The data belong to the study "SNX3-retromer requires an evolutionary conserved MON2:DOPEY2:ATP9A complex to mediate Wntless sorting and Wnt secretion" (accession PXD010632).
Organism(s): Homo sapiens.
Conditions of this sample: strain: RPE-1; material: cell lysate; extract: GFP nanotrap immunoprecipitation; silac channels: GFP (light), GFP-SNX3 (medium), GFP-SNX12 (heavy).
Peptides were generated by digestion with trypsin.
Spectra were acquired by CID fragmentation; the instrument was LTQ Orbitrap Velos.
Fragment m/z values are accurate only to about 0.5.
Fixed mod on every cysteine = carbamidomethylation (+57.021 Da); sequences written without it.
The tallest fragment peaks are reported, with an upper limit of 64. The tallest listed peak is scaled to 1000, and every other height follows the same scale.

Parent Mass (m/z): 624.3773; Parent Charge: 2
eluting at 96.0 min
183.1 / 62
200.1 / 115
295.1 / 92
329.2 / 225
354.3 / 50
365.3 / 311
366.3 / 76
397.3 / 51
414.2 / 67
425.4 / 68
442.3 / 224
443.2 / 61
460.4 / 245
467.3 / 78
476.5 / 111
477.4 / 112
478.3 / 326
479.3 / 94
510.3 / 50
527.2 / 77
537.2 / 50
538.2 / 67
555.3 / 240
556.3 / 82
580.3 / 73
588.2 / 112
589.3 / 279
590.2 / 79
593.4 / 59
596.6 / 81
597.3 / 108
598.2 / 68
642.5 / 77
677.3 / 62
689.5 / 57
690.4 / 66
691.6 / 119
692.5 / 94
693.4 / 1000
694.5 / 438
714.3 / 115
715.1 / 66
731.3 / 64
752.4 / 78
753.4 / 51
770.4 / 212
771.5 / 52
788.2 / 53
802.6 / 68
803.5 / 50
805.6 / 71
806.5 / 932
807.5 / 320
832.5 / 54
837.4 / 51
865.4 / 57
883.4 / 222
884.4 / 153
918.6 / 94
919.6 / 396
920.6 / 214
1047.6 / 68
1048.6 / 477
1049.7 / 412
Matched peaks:
- 365.3: y3 +PIK(+8)
- 478.3: y4 +L
- 693.4: y6 +SQ
- 806.5: y7 +L
- 919.6: y8 +I
- 1048.6: y9 +E
- 200.1: b2 +AQ
- 329.2: b3 +E
- 442.3: b4 +I
- 555.3: b5 +L
- 770.4: b7 +SQ
- 883.4: b8 +L
- 183.1: b2-NH3
- 537.2: b5-H2O
- 538.2: b5-NH3
- 752.4: b7-H2O
- 865.4: b8-H2O
- 414.2: a4
- 460.4: y4-H2O or y8++
- 366.3: y3 isotope
- 443.2: b4 isotope
- 479.3: y4 isotope
- 556.3: b5 isotope
- 694.5: y6 isotope
- 771.5: b7 isotope
- 807.5: y7 isotope
- 884.4: b8 isotope
- 920.6: y8 isotope
Assignment: AQEILSQLPIK(+8) (0.99)
Share of listed intensity explained: 68%
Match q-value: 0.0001
From protein: Glutaredoxin-1 (GLRX, P35754)
Protein positions: 29-39
Measured neutral mass: 1246.740 Da